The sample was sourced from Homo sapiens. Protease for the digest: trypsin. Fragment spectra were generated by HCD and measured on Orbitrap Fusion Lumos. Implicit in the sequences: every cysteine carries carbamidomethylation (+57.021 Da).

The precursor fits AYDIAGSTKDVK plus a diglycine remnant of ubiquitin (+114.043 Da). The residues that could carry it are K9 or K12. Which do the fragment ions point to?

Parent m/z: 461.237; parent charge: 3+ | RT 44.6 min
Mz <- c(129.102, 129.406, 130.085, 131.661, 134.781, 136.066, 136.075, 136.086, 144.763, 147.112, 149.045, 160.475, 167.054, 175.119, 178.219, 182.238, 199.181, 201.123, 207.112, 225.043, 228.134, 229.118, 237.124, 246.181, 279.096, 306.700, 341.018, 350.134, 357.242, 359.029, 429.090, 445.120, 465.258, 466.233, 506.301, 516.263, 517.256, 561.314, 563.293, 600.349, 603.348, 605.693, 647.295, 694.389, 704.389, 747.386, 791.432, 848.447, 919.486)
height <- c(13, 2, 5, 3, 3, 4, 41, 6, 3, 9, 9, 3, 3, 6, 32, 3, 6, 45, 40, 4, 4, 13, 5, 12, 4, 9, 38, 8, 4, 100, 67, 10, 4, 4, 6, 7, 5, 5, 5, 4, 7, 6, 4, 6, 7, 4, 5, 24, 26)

Modification at K9 explains y(1) at 147.112 and y(2) at 246.181; modification at K12 does not. K9 carries the modification: AYDIAGSTK(+114.04)DVK.

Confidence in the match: 99%
Identified fragments:
mz,ion
129.10,y(1)-H2O
130.09,y(1)-NH3
136.08,Y immonium
147.11,y(1)
207.11,a(2)
246.18,y(2)
350.13,b(3)
603.35,y(4)
704.39,y(5)
791.43,y(6)
848.45,y(7)
919.49,y(8)